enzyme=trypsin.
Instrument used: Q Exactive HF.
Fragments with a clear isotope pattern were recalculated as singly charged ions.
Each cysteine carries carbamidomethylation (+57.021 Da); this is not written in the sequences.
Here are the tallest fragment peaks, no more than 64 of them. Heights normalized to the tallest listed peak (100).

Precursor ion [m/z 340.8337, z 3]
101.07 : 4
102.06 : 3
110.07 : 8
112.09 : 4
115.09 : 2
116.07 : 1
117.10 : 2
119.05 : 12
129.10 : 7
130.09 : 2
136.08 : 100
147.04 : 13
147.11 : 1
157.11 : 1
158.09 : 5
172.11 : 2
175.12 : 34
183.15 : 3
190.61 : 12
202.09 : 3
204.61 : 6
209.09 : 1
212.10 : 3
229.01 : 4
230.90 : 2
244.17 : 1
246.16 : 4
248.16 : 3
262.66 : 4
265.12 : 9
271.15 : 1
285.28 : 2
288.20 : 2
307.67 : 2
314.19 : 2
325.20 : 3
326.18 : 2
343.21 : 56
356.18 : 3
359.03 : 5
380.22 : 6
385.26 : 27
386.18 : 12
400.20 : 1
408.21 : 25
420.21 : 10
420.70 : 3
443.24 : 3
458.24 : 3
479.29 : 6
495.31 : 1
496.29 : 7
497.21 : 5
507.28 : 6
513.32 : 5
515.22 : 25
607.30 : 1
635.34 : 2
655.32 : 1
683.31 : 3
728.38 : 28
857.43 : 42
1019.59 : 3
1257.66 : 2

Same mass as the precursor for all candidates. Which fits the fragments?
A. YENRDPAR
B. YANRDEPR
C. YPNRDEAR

Choice A (YENRDPAR). A count of matched b and y ions gives 8 for A, 2 for B and 3 for C.

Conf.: very strong
What each peak is: 102.06 = imm(E); 112.09 = imm(R-NH3); 136.08 = imm(Y); 157.11 = y1-H2O; 158.09 = y1-NH3; 172.11 = y3++; 175.12 = y1; 246.16 = y2; 265.12 = a2; 271.15 = internal-NR; 307.67 = y5++; 325.20 = y3-H2O; 326.18 = y3-NH3; 343.21 = y3; 356.18 = y6-NH3++; 386.18 = internal-NRD; 400.20 = internal-ENR; 420.21 = y7-H2O++; 420.70 = y7-NH3++; 458.24 = y4; 515.22 = internal-ENRD; 728.38 = y6; 857.43 = y7